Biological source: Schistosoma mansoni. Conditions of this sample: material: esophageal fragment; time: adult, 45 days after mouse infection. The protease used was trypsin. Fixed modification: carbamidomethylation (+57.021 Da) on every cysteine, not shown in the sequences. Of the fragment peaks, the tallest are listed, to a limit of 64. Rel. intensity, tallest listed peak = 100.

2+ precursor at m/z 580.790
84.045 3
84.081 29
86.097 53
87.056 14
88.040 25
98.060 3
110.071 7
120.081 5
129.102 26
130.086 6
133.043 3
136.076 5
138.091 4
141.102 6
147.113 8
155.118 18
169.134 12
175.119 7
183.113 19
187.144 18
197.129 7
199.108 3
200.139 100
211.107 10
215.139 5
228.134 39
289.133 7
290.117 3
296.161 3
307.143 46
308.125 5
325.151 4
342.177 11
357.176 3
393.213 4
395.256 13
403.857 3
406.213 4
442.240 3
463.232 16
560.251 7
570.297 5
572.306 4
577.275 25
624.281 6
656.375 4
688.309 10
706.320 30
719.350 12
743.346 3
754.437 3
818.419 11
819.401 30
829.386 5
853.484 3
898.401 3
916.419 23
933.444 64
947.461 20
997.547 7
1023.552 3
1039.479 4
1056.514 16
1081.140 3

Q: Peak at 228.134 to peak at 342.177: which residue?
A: Observed difference: 114.043. Matching residue: asparagine (N). Residue mass: 114.043.

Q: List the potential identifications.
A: NLNLENGVCK
ID confidence: near certain, 99%

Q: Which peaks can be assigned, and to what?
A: imm E-H2O = 84.045; imm K-NH3 = 84.081; imm L/I = 86.097; a(1)+ = 87.056; y(1)-H2O+ = 129.102; y(1)-NH3+ = 130.086; imm C(cam) = 133.043; y(1)+ = 147.113; a(2)+ = 200.139; b(2)-NH3+ = 211.107; b(2)+ = 228.134; y(2)-H2O+ = 289.133; y(2)-NH3+ = 290.117; y(2)+ = 307.143; b(3)-NH3+ = 325.151; b(3)+ = 342.177; int. NLE = 357.176; y(3)+ = 406.213; y(4)+ = 463.232; y(5)-NH3+ = 560.251; y(5)+ = 577.275; y(6)-H2O+ = 688.309; y(6)+ = 706.320; y(7)+ = 819.401; y(8)-NH3+ = 916.419; y(8)+ = 933.444

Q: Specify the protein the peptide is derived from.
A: Transmembrane 9 superfamily member (A0A5K4F0B1), residues 196 to 205.

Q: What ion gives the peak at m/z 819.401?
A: The ion y(7)+ accounts for m/z 819.401: the last 7 residues (LENGVCK), charge 1+.

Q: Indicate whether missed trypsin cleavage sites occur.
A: Zero missed sites.

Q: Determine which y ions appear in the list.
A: y1, y2, y3, y4, y5, y6, y7 and y8.